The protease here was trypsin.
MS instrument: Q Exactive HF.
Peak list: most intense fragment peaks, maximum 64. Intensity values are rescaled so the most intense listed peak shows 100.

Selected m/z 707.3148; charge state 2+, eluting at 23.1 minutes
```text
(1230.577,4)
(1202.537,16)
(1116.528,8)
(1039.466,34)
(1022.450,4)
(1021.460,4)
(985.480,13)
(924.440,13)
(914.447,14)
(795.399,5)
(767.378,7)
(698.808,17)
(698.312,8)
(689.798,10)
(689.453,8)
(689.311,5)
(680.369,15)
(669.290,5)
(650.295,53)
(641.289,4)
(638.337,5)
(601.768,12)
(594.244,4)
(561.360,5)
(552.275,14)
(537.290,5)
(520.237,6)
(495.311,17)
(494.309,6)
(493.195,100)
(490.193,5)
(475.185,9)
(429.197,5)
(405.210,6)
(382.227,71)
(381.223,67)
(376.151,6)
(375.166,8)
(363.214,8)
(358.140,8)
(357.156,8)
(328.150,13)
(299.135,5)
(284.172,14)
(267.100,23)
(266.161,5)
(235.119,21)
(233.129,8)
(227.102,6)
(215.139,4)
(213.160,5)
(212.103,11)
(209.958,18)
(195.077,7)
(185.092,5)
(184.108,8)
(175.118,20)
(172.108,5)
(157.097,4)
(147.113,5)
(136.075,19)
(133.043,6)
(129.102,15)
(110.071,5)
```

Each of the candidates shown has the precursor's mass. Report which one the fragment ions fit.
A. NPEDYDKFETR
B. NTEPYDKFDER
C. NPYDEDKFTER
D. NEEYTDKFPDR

NPYDEDKFTER, choice C. Matched b and y ions stand at 9 for A, 2 for B, 14 for C and 2 for D.

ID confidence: 99%
Labelled peaks: 175.12 (y1), 405.21 (y3), 552.28 (y4), 680.37 (y5), 795.40 (y6), 924.44 (y7), 1039.47 (y8), 520.24 (y8(2+)), 1202.54 (y9), 601.77 (y9(2+)), 650.30 (y10(2+)), 212.10 (b2), 375.17 (b3), 490.19 (b4), 1021.46 (y8-H2O), 1022.45 (y8-NH3), 641.29 (y10-H2O(2+)), 195.08 (b2-NH3), 357.16 (b3-H2O), 358.14 (b3-NH3), 184.11 (a2), 698.31 (precursor-H2O(2+)), 698.81 (precursor-NH3(2+)), 376.15 (internal PYD), 136.08 (imm Y)